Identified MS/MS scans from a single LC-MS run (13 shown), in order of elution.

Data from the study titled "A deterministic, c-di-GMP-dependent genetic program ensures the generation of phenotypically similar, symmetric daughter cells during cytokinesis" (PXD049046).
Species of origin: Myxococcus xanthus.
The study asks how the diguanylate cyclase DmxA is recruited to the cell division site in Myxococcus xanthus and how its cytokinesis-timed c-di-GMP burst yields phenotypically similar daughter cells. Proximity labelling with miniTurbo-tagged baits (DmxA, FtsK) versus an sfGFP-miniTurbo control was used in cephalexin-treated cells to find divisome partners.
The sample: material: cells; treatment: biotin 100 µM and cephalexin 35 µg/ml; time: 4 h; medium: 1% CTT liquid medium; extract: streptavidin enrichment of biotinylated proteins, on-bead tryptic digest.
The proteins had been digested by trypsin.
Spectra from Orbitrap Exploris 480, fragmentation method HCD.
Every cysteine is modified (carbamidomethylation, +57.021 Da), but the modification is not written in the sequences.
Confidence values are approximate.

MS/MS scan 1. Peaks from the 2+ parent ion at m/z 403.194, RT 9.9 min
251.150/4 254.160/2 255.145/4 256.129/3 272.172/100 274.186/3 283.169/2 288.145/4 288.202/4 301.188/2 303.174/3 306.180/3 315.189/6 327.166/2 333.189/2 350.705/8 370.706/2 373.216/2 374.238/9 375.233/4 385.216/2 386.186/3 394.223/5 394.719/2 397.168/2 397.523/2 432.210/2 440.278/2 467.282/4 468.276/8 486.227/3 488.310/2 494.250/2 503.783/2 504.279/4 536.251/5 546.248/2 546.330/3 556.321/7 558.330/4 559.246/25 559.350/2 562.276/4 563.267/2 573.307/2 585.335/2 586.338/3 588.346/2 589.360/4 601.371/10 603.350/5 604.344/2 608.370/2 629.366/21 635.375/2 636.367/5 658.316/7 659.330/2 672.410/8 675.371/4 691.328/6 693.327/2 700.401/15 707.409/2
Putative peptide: FVGDDPR - 0.95
Stretches of unproven order: G3-D5, P6-R7
Ion assignments:
y2: 272.172
y5: 559.246
y6: 658.316
y2-H2O: 254.160
y2-NH3: 255.145

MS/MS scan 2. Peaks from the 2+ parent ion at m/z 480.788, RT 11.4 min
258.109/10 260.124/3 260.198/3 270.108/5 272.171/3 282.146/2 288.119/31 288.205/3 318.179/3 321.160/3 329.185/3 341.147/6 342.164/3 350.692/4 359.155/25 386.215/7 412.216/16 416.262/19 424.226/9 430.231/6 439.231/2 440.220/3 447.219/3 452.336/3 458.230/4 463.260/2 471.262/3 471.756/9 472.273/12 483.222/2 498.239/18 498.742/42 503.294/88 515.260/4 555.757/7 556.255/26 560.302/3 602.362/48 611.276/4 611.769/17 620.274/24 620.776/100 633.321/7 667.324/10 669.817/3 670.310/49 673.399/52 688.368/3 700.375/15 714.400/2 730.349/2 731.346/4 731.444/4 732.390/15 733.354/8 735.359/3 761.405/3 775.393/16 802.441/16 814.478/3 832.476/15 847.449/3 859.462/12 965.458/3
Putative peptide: KTQELTLK - 0.90
Stretches of unproven order: Q3-T6
Ion assignments:
y2: 260.198
y6: 731.444
y7: 832.476
b7: 814.478
y6-NH3: 714.400
precursor-NH3++: 472.273
Apparently also in the isolation window: TGEAVSGALR/2 at m/z 480.76, with b3 288.119, y2 288.205, b4 359.155, y4 416.262, y5 503.294, y6 602.362, y7 673.399, y8 802.441, y9 859.462

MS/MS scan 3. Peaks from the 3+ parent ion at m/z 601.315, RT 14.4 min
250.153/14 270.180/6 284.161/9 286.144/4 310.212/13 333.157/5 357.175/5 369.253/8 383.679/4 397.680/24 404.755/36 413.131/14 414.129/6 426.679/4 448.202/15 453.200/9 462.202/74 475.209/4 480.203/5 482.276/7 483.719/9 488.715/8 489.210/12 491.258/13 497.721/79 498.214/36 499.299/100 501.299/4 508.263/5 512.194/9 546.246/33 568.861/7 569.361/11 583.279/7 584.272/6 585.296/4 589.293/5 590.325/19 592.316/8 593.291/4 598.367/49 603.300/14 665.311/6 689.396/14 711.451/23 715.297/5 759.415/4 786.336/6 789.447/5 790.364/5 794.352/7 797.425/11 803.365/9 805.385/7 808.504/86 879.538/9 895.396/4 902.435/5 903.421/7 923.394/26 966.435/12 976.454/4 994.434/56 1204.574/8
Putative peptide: AHDRGQEEAPIVPVQR - 0.99
Stretches of unproven order: A1-H2, D3-Q6, P13-R16
Ion assignments:
y4: 499.299
y4++: 250.153
y5: 598.367
y6: 711.451
y7: 808.504
y7++: 404.755
y8: 879.538
y14++: 797.425
b6: 665.311
b6++: 333.157
b7: 794.352
b7++: 397.680
b8: 923.394
b8++: 462.202
b9: 994.434
b9++: 497.721
b10++: 546.246
b11: 1204.574
y4-NH3: 482.276
b8-H2O++: 453.200
b9-H2O++: 488.715
b9-NH3++: 489.210
a8: 895.396
a9: 966.435
int PIV: 310.212

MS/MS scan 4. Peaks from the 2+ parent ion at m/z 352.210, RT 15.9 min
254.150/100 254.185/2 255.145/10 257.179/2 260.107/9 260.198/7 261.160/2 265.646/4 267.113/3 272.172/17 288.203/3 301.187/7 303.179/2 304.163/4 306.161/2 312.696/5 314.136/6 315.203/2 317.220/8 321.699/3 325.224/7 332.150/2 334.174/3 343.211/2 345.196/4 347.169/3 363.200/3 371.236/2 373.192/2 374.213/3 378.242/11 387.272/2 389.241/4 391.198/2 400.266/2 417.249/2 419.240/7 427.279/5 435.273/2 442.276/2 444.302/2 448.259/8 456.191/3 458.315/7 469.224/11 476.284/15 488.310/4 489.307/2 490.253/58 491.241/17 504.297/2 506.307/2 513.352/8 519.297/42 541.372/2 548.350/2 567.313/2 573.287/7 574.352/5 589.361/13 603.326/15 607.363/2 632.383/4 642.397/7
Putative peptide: ALAMGLK - 0.90
Stretches of unproven order: L6-K7
Ion assignments:
y2: 260.198
y3: 317.220
y4: 448.259
y5: 519.297
y6: 632.383
precursor-H2O++: 343.211

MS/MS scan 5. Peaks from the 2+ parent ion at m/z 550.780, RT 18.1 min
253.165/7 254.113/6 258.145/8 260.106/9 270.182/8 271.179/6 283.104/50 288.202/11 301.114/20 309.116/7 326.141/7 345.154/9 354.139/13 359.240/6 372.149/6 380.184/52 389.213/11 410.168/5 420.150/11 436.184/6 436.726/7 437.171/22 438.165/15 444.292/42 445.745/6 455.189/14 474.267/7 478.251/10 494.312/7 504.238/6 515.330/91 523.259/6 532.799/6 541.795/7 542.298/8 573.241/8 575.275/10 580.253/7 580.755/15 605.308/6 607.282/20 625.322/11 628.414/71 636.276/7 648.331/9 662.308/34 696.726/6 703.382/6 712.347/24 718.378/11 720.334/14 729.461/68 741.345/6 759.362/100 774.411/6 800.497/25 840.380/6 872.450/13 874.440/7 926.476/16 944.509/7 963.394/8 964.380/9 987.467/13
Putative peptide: IDLPSADVDR - 0.99
Stretches of unproven order: V8-R10
Ion assignments:
y3: 389.213
y4: 504.238
y5: 575.275
y6: 662.308
y7: 759.362
y7++: 380.184
y8: 872.450
y8++: 436.726
y9: 987.467
b7: 712.347
y7-H2O: 741.345
Apparently also in the isolation window: EGNATIAGVIR/2 at m/z 550.81, with y2 288.202, b3 301.114, b4 372.149, y4 444.292, y5 515.330, y6 628.414, y7 729.461, y8 800.497

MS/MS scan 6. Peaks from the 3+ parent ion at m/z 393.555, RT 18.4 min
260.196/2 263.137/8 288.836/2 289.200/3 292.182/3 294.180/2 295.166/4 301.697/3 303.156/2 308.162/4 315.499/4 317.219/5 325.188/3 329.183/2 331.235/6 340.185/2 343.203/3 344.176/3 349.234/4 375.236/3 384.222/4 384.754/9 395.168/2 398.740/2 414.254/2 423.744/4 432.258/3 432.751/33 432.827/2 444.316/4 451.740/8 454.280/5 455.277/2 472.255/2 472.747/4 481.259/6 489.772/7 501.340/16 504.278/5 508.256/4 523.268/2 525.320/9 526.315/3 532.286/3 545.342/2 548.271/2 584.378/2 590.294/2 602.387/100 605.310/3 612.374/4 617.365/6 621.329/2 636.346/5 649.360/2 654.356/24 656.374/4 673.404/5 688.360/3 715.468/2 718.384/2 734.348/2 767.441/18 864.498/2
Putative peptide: SLNPLEAHGLK - 0.99
Stretches of unproven order: S1-L2, L5-E6, L10-K11
Ion assignments:
y2: 260.196
y3: 317.219
y4: 454.280
y5: 525.320
y7: 767.441
y7++: 384.222
y8: 864.498
y8++: 432.751
y8+++: 288.836
y9++: 489.772
b6: 654.356
y8-H2O++: 423.744
y9-NH3++: 481.259
b6-H2O: 636.346
b10-NH3++: 508.256
int LNP: 325.188
int PLE: 340.185
int EAHG: 395.168

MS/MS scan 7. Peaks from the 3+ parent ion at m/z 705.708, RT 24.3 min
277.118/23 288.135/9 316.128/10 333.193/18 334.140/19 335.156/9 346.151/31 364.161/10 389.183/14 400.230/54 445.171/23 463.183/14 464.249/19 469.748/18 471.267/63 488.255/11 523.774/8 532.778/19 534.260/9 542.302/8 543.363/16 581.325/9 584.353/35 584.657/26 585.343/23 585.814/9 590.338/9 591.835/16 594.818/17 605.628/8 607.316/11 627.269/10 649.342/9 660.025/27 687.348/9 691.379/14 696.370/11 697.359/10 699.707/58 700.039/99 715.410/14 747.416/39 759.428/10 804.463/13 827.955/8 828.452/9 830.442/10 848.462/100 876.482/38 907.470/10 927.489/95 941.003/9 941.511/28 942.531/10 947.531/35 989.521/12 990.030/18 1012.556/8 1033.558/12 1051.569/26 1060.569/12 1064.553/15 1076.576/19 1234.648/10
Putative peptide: HPEPHAVLGIHPDGDGVVIR - 0.99
Stretches of unproven order: V7-L8, G14-D15, G16-R20
Ion assignments:
y5: 543.363
y7: 715.410
y8: 830.442
y9: 927.489
y9++: 464.249
y10: 1064.553
y10++: 532.778
y12: 1234.648
y15++: 759.428
y16++: 827.955
y17++: 876.482
y17+++: 584.657
y18++: 941.003
y19++: 989.521
y19+++: 660.025
b3: 364.161
b6++: 335.156
b9++: 469.748
b10: 1051.569
b11++: 594.818
y10-H2O++: 523.774
b3-H2O: 346.151
b10-H2O: 1033.558
b11-H2O++: 585.814
precursor-H2O+++: 699.707
precursor-NH3+++: 700.039
y16++ M+1: 828.452
y19++ M+1: 990.030

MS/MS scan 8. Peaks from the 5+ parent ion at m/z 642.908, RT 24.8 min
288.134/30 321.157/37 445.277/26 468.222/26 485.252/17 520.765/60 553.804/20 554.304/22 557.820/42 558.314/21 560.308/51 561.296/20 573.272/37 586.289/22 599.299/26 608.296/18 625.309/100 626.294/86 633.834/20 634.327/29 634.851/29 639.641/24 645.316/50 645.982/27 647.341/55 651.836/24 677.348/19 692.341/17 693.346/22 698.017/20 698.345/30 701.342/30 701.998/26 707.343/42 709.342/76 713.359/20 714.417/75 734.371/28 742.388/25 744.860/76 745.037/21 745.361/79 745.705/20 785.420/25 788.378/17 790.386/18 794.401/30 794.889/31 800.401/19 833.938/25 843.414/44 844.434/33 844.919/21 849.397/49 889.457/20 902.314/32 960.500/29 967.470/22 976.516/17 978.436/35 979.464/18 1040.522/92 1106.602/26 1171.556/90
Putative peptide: KETVDTYHGTAVKDPYQWLEDSSDAQVK - 0.90
Stretches of unproven order: K1-Q17, A25-K28
Ion assignments:
y4: 445.277
y5: 560.308
y6: 647.341
y7: 734.371
y8: 849.397
y9: 978.436
b17++: 967.470
b17+++: 645.316
b18+++: 707.343
b19+++: 745.037

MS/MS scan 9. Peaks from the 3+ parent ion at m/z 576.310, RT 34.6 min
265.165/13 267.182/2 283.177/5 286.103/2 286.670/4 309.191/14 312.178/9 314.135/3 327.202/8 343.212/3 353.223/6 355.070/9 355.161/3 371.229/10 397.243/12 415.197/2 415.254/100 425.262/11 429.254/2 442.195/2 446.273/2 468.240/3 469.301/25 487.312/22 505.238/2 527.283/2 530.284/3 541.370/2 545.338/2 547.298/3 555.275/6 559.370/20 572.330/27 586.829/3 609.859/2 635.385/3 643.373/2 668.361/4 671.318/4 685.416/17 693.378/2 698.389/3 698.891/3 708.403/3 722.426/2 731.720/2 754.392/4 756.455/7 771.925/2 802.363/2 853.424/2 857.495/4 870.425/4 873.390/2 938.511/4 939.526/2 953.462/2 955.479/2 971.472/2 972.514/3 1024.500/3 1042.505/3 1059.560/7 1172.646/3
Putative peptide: SPEQLLSDTALFLHR - 0.99
Stretches of unproven order: H14-R15
Ion assignments:
y2: 312.178
y3: 425.262
y4: 572.330
y4++: 286.670
y5: 685.416
y5++: 343.212
y6: 756.455
y7: 857.495
y7++: 429.254
y8: 972.514
y9: 1059.560
y9++: 530.284
y10: 1172.646
y10++: 586.829
y11++: 643.373
y13++: 771.925
y14+++: 547.298
b3: 314.135
b4: 442.195
b5: 555.275
b6: 668.361
b8: 870.425
b9: 971.472
b10: 1042.505
y12-H2O++: 698.389
y12-NH3++: 698.891
b9-H2O: 953.462
b10-H2O: 1024.500
a5: 527.283
int PEQ: 355.161

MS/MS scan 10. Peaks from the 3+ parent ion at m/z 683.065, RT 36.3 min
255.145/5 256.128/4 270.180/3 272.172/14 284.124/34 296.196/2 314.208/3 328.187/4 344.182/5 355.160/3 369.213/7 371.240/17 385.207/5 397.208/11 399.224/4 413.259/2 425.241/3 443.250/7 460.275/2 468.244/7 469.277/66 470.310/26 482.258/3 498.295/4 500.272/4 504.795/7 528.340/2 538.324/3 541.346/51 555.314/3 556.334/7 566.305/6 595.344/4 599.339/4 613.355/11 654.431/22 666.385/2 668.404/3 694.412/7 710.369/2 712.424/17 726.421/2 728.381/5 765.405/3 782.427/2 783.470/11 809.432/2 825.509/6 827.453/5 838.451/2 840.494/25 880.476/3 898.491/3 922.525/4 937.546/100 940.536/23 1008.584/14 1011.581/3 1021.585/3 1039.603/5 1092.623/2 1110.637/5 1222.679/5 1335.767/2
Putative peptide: LVTELGVLDVAPGEIAVVPR - 0.99
Stretches of unproven order: L1-T3, P19-R20
Ion assignments:
y2: 272.172
y3: 371.240
y4: 470.310
y5: 541.346
y6: 654.431
y7: 783.470
y8: 840.494
y9: 937.546
y9++: 469.277
y10: 1008.584
y10++: 504.795
y12: 1222.679
y13: 1335.767
b3: 314.208
b4: 443.250
b5: 556.334
b6: 613.355
b7: 712.424
b8: 825.509
b9: 940.536
b10: 1039.603
b11: 1110.637
y2-NH3: 255.145
y9-H2O++: 460.275
b3-H2O: 296.196
b4-H2O: 425.241
b5-H2O: 538.324
b6-H2O: 595.344
b7-H2O: 694.412
b9-H2O: 922.525
b10-H2O: 1021.585
b11-H2O: 1092.623
a5: 528.340
int LGV: 270.180
int PGE: 284.124
int VLD: 328.187
int TEL: 344.182
int APGE: 355.160
int GVLD: 385.207
int PGEI: 397.208
int ELGV: 399.224
int PGEIA: 468.244

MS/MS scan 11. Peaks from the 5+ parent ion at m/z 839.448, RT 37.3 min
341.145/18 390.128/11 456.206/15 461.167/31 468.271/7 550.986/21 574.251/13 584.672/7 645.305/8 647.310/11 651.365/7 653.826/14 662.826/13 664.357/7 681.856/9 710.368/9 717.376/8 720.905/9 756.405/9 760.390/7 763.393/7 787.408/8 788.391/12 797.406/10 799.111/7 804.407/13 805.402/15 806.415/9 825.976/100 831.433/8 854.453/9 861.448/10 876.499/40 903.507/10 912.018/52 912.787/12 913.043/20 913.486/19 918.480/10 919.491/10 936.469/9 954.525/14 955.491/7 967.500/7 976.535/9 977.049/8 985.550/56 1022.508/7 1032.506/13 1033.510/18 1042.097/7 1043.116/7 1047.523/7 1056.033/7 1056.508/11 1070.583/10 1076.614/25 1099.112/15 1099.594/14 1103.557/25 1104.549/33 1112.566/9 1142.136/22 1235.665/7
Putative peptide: LKM[+15.9949]EELTGGTFTISSLGQSGGLFATPIINHPEVGILGVHR - 0.90
Stretches of unproven order: L1-E5, G8-T12, L16-Q18, P26-I27, N29-H30, P31-L36, G37-R40
Ion assignments:
y4: 468.271
y10: 1076.614
y12++: 664.357
y13++: 720.905
y15++: 825.976
y15+++: 550.986
y16++: 876.499
y16+++: 584.672
y17++: 912.018
y18++: 985.550
y19++: 1042.097
y21++: 1099.112
y27+++: 919.491
b5: 647.310
b6: 760.390
b7: 861.448
b12++: 662.826
b15++: 806.415
b18++: 955.491
b21++: 1056.033
b22++: 1112.566
y17-NH3++: 903.507
y18-H2O++: 976.535
y18-NH3++: 977.049
b12-H2O++: 653.826
b13-H2O++: 710.368
b15-H2O++: 797.406
b21-NH3++: 1047.523
b22-H2O++: 1103.557

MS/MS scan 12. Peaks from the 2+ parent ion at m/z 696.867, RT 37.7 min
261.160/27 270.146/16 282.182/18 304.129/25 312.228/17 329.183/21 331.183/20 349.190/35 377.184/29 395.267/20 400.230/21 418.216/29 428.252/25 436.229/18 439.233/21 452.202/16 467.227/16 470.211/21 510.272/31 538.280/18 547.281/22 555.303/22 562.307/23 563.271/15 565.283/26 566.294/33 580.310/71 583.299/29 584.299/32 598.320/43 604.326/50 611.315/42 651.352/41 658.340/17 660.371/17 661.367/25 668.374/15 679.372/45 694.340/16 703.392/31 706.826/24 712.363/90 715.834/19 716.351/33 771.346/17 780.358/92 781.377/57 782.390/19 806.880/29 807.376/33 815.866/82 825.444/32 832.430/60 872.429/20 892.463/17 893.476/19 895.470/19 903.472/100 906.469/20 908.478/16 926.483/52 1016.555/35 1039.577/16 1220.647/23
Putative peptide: ATGFIAEVGAMLGR - 0.90
Stretches of unproven order: A1-T2, G3-F4, G9-R14
Ion assignments:
y6: 604.326
y7: 703.392
y8: 832.430
y9: 903.472
y10: 1016.555
y12: 1220.647
b4: 377.184
Apparently also in the isolation window: EHGLSPDHIDITDEALLTLTTAYTR/4 at m/z 696.35, with y3 439.233, y5 611.315, y6 712.363, y7 825.444, y9 1039.577

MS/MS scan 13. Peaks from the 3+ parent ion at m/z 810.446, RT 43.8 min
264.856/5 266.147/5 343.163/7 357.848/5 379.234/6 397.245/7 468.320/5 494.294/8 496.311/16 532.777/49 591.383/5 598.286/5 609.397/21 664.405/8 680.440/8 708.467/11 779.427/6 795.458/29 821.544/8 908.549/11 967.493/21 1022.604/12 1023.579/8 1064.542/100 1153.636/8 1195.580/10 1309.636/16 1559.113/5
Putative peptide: LVPVSLVIADINMPGMDGITFVK - 0.99
Stretches of unproven order: L1-S5, A9-I11, G15-M16, G18-I19, T20-K23
Ion assignments:
y4: 494.294
y6: 664.405
y7: 779.427
y9: 967.493
y10: 1064.542
y10++: 532.777
y11: 1195.580
y11++: 598.286
y12: 1309.636
b5: 496.311
b6: 609.397
b7: 708.467
b8: 821.544
b6-H2O: 591.383
a5: 468.320
int DIN: 343.163
int PVSL: 397.245